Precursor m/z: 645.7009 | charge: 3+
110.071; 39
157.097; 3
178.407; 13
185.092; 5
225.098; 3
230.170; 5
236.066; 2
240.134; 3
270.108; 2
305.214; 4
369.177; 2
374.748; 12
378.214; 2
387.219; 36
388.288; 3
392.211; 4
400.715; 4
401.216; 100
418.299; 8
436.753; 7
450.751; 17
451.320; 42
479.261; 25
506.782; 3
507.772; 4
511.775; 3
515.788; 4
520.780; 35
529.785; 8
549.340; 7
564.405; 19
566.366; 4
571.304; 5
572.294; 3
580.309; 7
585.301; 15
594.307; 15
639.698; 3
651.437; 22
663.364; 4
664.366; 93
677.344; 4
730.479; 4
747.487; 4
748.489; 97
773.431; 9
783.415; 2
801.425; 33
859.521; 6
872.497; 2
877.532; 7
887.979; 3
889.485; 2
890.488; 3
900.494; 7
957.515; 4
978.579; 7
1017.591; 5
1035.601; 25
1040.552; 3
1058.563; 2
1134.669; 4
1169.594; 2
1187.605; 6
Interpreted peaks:
- y1, 451.320
- y2, 564.405
- y3, 651.437
- y4, 748.489
- y4++, 374.748
- y5, 877.532
- y6, 978.579
- y7, 1035.601
- y8, 1134.669
- b1, 418.299
- b2, 549.340
- b3, 664.366
- b4, 801.425
- b4++, 401.216
- b5, 900.494
- b5++, 450.751
- b6, 957.515
- b6++, 479.261
- b7, 1058.563
- b7++, 529.785
- b8, 1187.605
- b8++, 594.307
- y4-H2O, 730.479
- y5-H2O, 859.521
- y7-H2O, 1017.591
- b4-H2O, 783.415
- b4-H2O++, 392.211
- b7-H2O, 1040.552
- b7-H2O++, 520.780
- b8-H2O, 1169.594
- b8-H2O++, 585.301
- b10-H2O++, 677.344
- a4, 773.431
- a5, 872.497
- precursor-H2O+++, 639.698
- VG internal, 157.097
- PS internal, 185.092
- imm(H), 110.071
- tag ion, 305.214
Assignment: [TMTpro]-LMDHVGTEPSIK[TMTpro] (very strong, 99%)
Modified residues: a TMTpro tag on the N-terminus and a TMTpro tag on K12 | Theoretical neutral mass: 1934.0792 Da | Precursor mass error: +0.8 ppm | Bond coverage: 11 of 11 | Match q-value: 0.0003 | Protein match: Dolichyl-diphosphooligosaccharide--protein glycosyltransferase subunit 2 (RPN2, P04844) | Location: 218-229 | Organism: Homo sapiens | Neutral mass: 1934.081 Da | Order taken from the database: none

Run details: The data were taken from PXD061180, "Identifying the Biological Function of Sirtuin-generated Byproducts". Sample species: Homo sapiens. Sample details: strain: HCT116; material: cell lysate; extract: soluble fraction after 48-58 °C heat gradient; multiplexed treatments: water control, O-acetyl-ADP-ribose, ADP-ribose, nicotinamide, NAD, AMP (1 mM each). enzyme=trypsin. Recorded with HCD fragmentation (instrument: Orbitrap Fusion Lumos).